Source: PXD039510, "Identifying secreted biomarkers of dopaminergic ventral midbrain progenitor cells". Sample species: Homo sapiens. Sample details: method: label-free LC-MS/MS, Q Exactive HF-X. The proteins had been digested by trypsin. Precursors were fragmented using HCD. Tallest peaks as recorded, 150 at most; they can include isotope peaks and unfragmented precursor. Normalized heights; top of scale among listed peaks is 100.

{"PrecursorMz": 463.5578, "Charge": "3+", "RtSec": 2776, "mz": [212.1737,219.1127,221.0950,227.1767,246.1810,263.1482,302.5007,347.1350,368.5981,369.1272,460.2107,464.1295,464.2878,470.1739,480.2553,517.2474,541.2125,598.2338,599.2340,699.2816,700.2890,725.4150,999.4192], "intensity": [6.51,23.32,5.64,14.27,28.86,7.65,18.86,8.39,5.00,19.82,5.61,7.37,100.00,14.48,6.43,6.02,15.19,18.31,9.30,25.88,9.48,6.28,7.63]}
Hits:
- IIYGGSVTGATC[Cysteinyl]K | highly likely, 90%
Formula: C58H97N15O20S2 | Precursor mass error: +2.9 ppm | Bonds covered: 7 of 12 | Protein match: Triosephosphate isomerase (TPI1, P60174) | Position in protein: 207-219 | Precursor neutral mass: 1387.652 Da
Fragment annotation: 227.18 (b2) | 369.13 (y2) | 470.17 (y3) | 541.21 (y4) | 598.23 (y5) | 599.23 (y5 isotope) | 699.28 (y6) | 700.29 (y6 isotope) | 999.42 (y10)